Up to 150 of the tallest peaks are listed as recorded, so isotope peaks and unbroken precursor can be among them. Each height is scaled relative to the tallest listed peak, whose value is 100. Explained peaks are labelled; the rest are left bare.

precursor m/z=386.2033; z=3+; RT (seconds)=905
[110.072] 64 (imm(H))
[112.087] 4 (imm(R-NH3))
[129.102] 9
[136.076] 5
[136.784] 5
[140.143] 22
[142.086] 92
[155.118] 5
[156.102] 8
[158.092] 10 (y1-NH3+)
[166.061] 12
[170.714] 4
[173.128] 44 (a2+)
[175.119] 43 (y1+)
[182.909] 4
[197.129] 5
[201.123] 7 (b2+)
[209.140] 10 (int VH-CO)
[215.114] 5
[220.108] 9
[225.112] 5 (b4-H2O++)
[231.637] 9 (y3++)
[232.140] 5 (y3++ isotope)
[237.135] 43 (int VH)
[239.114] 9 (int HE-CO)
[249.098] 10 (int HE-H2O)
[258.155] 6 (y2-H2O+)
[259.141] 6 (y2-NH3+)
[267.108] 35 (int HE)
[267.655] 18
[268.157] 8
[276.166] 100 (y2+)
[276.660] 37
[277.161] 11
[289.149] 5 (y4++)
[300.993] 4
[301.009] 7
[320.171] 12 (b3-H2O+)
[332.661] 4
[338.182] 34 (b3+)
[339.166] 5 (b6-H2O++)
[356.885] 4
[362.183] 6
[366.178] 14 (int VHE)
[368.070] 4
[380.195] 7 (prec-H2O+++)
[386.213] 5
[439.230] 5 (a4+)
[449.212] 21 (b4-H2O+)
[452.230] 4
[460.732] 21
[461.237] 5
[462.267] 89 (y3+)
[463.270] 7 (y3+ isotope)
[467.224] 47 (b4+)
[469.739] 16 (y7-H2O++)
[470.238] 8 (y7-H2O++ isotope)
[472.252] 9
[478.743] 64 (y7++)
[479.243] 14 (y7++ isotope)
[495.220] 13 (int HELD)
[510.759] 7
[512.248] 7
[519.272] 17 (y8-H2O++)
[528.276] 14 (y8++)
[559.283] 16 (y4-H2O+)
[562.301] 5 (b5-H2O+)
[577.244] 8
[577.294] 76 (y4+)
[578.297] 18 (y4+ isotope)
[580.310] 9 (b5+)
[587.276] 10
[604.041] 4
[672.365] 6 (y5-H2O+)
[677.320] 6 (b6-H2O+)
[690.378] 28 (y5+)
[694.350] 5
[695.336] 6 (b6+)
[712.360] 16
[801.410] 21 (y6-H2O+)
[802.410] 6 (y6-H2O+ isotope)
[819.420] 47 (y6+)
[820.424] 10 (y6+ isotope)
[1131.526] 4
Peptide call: TVHELDK[Carboxymethyl]TR
Match confidence: 0.75
Alternative assignments: other (0.25)

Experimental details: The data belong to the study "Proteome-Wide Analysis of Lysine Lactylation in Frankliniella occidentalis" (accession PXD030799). organism=Frankliniella sp. BIOUG14947-G11. Recorded for this sample: material: whole insect; extract: anti-lactyllysine immunoaffinity enrichment. Digestion of the proteins employed trypsin. Precursors were fragmented using HCD; instrument: Q Exactive HF.